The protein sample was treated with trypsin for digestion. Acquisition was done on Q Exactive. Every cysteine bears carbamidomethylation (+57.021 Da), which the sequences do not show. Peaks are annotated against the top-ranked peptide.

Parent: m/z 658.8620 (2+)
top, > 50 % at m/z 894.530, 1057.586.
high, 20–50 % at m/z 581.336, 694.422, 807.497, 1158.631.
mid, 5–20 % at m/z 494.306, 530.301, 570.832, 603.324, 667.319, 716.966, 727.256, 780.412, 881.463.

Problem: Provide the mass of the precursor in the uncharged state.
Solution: Computed: 1315.709 Da. Method: (m/z − 1.00728) × 2.

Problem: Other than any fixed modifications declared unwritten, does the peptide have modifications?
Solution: None to report.

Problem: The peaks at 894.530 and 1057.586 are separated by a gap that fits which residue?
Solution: Peak-to-peak difference 163.056; matches tyrosine (Y), residue mass 163.063.

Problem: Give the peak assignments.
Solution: 494.31 = y4, 581.34 = y5 +S, 694.42 = y6 +L, 807.50 = y7 +L, 894.53 = y8 +S, 1057.59 = y9 +Y, 1158.63 = y10 +T

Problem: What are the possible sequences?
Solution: SATYSLLSSFIK (prob. 99%)